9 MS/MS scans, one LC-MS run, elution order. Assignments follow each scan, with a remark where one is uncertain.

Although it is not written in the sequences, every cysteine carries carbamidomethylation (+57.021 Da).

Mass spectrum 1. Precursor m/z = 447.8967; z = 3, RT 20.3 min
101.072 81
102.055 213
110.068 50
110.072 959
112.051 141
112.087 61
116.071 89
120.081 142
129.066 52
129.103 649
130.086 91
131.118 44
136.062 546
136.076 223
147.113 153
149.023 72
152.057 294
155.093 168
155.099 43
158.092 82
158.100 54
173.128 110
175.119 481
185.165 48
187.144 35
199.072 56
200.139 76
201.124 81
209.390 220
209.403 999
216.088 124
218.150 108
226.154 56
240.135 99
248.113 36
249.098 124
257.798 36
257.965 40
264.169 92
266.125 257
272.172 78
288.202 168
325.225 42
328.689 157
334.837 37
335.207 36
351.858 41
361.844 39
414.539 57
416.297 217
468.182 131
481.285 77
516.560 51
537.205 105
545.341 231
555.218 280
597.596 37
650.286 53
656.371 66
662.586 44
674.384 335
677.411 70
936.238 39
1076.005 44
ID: HQSDSIEEKIR, firm
Formula: C55H92N18O21; Precursor mass error: -0.1 ppm
Annotated peaks: 175.119 = y1, 288.202 = y2, 416.297 = y3, 545.341 = y4, 674.384 = y5, 266.125 = b2, 468.182 = b4, 555.218 = b5, 158.092 = y1-17, 200.139 = y3-17^2, 264.169 = y4-18^2, 656.371 = y5-18, 328.689 = y5-18^2, 248.113 = b2-18, 249.098 = b2-17, 537.205 = b5-18, 650.286 = b6-18, 101.072 = imm Q, 102.055 = imm E, 110.072 = imm H, 112.087 = imm R-17

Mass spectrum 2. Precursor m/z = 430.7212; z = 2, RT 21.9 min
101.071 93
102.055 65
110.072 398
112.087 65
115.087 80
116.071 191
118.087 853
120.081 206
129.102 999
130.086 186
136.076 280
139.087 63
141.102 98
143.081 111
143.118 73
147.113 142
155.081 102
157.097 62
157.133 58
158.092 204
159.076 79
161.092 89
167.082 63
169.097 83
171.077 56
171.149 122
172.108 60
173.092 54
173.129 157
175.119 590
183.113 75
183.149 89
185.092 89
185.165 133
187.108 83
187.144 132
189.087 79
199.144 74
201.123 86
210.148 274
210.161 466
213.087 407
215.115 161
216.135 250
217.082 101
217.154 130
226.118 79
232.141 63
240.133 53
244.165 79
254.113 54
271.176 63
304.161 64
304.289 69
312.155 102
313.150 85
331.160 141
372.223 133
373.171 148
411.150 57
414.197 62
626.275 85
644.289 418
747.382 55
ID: no confident match

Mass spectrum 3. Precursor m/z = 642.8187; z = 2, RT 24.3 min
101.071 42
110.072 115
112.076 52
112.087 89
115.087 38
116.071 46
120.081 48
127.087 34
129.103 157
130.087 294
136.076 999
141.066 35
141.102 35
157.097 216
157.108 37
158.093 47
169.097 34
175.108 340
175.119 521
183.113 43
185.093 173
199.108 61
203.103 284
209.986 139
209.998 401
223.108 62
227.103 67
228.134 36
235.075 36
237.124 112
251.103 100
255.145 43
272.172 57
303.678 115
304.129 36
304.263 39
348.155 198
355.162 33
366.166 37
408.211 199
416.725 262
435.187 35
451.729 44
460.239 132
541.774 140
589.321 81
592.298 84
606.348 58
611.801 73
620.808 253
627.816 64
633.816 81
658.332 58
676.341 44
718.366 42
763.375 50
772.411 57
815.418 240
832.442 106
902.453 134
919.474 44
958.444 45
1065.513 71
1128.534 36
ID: TTYSPEQFRR, good
Formula: C56H85N17O18; Precursor mass error: -2.3 ppm
Annotated peaks: 175.119 = y1, 606.348 = y4, 832.442 = y6, 416.725 = y6^2, 919.474 = y7, 460.239 = y7^2, 541.774 = y8^2, 592.298 = y9^2, 203.103 = b2, 366.166 = b3, 157.108 = y1-18, 158.093 = y1-17, 589.321 = y4-17, 718.366 = y5-17, 815.418 = y6-17, 408.211 = y6-17^2, 902.453 = y7-17, 451.729 = y7-17^2, 1065.513 = y8-17, 185.093 = b2-18, 348.155 = b3-18, 435.187 = b4-18, 175.108 = a2, 633.816 = prec-18^2, 199.108 = int(PE-28), 223.108 = int(YS-28), 227.103 = int(PE), 251.103 = int(YS), 355.162 = int(PEQ), 658.332 = int(PEQFR), 101.071 = imm Q, 112.087 = imm R-17, 120.081 = imm F, 136.076 = imm Y

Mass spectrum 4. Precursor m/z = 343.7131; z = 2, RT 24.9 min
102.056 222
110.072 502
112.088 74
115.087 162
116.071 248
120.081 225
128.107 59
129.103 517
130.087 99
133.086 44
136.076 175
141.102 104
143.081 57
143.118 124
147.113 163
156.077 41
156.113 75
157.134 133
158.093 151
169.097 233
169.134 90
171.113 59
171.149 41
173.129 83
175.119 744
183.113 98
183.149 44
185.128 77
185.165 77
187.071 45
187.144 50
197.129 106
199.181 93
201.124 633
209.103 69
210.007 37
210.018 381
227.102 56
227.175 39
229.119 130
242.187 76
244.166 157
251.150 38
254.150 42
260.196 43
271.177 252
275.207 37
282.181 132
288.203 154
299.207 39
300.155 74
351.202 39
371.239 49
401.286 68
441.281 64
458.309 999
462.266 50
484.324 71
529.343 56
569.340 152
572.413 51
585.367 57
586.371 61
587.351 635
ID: no peptide assigned

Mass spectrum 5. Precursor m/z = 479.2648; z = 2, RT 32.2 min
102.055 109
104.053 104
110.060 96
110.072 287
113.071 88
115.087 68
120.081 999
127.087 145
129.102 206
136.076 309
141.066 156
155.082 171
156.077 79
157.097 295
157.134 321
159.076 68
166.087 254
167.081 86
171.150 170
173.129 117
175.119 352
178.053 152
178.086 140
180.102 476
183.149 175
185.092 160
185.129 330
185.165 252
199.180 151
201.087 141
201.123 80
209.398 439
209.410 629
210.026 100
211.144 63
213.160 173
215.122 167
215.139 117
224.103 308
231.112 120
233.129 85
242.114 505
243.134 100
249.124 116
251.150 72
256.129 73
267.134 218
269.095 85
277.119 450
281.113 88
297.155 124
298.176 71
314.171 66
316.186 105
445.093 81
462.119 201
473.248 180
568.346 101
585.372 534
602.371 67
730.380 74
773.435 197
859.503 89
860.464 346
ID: PSGMPISIR, fair
Annotated peaks: 175.119 = y1, 585.372 = y5, 773.435 = y7, 860.464 = y8, 185.092 = b2, 242.114 = b3, 568.346 = y5-17, 167.081 = b2-18, 224.103 = b3-18, 157.097 = a2, 298.176 = int(PIS), 104.053 = imm M

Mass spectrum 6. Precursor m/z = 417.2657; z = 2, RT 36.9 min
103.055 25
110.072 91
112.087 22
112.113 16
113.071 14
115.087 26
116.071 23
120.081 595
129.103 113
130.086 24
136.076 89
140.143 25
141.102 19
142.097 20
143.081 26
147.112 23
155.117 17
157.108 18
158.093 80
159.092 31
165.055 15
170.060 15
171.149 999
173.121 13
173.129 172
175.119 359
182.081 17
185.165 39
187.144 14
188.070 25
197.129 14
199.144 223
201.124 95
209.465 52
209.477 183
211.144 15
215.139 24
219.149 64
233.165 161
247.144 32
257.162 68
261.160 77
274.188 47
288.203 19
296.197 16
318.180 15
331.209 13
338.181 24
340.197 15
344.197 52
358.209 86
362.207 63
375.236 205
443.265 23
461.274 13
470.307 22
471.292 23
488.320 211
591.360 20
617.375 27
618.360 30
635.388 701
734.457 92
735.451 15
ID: VVFLTVR, firm
Formula: C40H68N10O9; Precursor mass error: -0.3 ppm
Annotated peaks: 175.119 = y1, 274.188 = y2, 375.236 = y3, 488.320 = y4, 635.388 = y5, 734.457 = y6, 199.144 = b2, 157.108 = y1-18, 158.093 = y1-17, 257.162 = y2-17, 358.209 = y3-17, 470.307 = y4-18, 471.292 = y4-17, 617.375 = y5-18, 618.360 = y5-17, 171.149 = a2, 173.129 = int(TV-28), 187.144 = int(LT-28), 197.129 = int(LT-18), 201.124 = int(TV), 215.139 = int(LT), 219.149 = int(VF-28), 233.165 = int(FL-28), 247.144 = int(VF), 261.160 = int(FL), 344.197 = int(FLT-18), 362.207 = int(FLT), 461.274 = int(VFLT), 112.087 = imm R-17, 120.081 = imm F

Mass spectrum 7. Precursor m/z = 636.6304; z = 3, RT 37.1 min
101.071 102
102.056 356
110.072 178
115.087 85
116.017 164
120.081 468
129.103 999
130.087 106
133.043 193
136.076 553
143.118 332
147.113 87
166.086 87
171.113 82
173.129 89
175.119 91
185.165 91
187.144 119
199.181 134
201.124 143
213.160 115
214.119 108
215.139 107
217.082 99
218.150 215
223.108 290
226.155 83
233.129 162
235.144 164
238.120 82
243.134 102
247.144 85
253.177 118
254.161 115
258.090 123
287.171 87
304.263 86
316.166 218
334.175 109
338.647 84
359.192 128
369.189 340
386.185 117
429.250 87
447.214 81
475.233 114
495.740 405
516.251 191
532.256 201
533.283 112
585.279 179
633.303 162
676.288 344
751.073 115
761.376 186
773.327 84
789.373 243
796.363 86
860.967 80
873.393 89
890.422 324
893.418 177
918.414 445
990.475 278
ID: no peptide assigned

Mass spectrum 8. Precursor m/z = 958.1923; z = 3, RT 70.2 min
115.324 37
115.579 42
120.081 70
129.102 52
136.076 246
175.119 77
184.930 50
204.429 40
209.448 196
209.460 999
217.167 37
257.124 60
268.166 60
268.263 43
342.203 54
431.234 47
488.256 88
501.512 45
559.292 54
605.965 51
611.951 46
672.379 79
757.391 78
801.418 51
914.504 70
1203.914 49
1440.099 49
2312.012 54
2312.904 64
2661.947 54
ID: unknown

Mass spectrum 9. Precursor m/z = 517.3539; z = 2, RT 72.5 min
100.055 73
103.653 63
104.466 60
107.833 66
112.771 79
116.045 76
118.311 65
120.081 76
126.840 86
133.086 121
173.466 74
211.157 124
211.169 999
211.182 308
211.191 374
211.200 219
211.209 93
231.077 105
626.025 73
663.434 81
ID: none found

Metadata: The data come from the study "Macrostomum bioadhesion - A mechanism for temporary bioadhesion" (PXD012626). The sample was sourced from Macrostomum lignano. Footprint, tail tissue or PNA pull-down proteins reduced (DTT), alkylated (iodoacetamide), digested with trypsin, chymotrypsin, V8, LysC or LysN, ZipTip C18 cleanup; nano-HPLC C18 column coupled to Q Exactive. Recorded for this sample: strain: DV1. The proteins were cleaved with trypsin. Instrument: Q Exactive; fragmentation: HCD.